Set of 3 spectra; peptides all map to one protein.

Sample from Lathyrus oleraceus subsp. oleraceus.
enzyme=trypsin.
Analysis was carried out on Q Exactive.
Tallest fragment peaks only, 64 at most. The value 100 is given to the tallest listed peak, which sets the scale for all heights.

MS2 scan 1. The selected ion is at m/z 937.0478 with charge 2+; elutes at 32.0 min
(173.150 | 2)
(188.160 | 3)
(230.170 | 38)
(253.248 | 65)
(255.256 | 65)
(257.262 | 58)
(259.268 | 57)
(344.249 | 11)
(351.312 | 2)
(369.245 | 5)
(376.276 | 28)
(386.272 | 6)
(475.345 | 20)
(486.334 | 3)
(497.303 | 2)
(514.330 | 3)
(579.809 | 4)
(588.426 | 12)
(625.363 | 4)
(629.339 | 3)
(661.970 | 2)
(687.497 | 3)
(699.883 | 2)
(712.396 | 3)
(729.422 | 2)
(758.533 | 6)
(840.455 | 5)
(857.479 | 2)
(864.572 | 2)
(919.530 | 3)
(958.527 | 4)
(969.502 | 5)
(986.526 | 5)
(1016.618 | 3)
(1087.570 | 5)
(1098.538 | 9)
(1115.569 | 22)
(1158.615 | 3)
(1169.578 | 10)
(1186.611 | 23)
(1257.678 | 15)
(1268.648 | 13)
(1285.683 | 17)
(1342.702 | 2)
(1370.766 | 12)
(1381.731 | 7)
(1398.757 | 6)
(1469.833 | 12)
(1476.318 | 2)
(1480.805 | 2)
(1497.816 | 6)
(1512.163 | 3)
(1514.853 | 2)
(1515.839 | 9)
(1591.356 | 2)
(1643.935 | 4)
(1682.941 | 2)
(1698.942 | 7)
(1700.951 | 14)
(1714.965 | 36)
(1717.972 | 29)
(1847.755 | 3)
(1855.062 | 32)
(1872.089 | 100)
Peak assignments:
  376.276 y1 +K(tmt)
  475.345 y2 +V
  588.426 y3 +I
  687.497 y4 +V
  758.533 y5 +A
  1016.618 y7 +EE
  386.272 b1 +(tmt)-R
  514.330 b2 +Q
  729.422 b4 +QS
  857.479 b5 +Q
  986.526 b6 +E
  1115.569 b7 +E
  1186.611 b8 +A
  1285.683 b9 +V
  1398.757 b10 +I
  699.883 b10++
  1497.816 b11 +V
  1469.833 y11-H2O
  497.303 b2-NH3
  625.363 b3-NH3
  712.396 b4-NH3
  840.455 b5-NH3
  969.502 b6-NH3
  1098.538 b7-NH3
  1169.578 b8-NH3
  1268.648 b9-NH3
  1381.731 b10-NH3
  1480.805 b11-NH3
  486.334 a2
  958.527 a6
  1087.570 a7
  1158.615 a8
  1257.678 a9
  1370.766 a10
  230.170 tag ion
Peptide call: (tmt)-RQQSQEEAVIVK(tmt)
Assignment confidence: 99%

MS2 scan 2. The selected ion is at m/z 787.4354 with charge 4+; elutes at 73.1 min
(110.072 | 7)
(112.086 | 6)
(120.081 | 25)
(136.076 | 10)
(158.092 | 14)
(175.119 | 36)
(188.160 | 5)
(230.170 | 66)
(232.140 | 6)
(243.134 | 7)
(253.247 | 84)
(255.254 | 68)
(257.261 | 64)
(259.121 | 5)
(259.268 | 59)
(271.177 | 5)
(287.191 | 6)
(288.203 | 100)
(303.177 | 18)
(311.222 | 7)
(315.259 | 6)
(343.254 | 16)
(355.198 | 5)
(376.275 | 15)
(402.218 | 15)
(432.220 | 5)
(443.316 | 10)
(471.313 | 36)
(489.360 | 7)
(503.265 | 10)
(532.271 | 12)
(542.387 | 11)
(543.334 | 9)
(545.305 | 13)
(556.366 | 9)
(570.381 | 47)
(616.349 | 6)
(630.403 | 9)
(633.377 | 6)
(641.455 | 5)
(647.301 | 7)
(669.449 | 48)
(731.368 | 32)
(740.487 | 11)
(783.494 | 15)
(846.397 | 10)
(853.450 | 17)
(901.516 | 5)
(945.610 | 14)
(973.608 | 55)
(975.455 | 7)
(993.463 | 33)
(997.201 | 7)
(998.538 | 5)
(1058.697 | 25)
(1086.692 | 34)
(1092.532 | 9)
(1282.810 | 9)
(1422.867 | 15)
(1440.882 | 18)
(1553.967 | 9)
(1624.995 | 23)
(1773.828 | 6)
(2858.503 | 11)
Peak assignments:
  175.119 y1 +R
  288.203 y2 +L
  532.271 y4 +ED
  647.301 y5 +D
  287.191 b1 +(tmt)-G
  402.218 b2 +D
  503.265 b3 +T
  616.349 b4 +I
  973.608 b5 +K(tmt)
  1086.692 b6 +L
  1282.810 b8 +PV
  1440.882 b10 +GT
  1553.967 b11 +I
  1624.995 b12 +A
  158.092 y1-NH3
  271.177 y2-NH3
  1422.867 b10-H2O
  945.610 a5
  1058.697 a6
  355.198 int PVGT
  112.086 immonium R-NH3
  136.076 immonium Y
  230.170 tag ion
Peptide call: (tmt)-GDTIK(tmt)LPVGTIAYLVNRDDDEDLR
Assignment confidence: 99%

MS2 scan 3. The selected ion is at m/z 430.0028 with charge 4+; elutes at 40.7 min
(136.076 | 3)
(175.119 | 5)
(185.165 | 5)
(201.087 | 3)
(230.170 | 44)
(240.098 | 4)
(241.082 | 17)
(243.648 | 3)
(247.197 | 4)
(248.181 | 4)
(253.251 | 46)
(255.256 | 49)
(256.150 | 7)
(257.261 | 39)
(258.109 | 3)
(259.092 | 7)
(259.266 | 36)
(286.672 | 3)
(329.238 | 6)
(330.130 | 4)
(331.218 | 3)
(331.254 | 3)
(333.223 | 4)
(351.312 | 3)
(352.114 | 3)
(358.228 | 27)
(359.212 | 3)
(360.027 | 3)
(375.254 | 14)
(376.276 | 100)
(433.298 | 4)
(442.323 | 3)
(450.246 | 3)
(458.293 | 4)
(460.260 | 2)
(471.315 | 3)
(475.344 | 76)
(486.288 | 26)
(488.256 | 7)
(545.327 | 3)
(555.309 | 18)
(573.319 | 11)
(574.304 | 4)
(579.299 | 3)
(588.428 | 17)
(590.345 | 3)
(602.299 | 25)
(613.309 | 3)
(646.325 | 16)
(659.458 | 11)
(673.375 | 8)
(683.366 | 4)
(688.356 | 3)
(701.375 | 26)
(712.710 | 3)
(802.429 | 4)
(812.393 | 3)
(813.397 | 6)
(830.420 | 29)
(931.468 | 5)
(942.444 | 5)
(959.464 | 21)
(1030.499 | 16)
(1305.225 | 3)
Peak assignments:
  376.276 y1 +K(tmt)
  475.344 y2 +V
  588.428 y3 +I
  358.228 b1 +(tmt)-Q
  486.288 b2 +Q
  573.319 b3 +S
  701.375 b4 +Q
  830.420 b5 +E
  959.464 b6 +E
  1030.499 b7 +A
  555.309 b3-H2O
  683.366 b4-H2O
  813.397 b5-NH3
  942.444 b6-NH3
  458.293 a2
  545.327 a3
  802.429 a5
  931.468 a6
  201.087 int EA
  240.098 int QE-H2O
  241.082 int EE-H2O
  258.109 int QE
  259.092 int EE
  330.130 int EEA
  230.170 tag ion
Peptide call: (tmt)-QQSQEEAVIVK(tmt)
Assignment confidence: 99%

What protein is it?
Cupin type-1 domain-containing protein (KIW84_056028, A0A9D4X1R0, Pisum sativum).

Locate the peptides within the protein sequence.
GDTIKLPVGTIAYLVNRDDDEDLR (122-145), RQQSQEEAVIVK (215-226), QQSQEEAVIVK (216-226).

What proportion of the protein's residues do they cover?
8% of the sequence (36 out of 463 residues).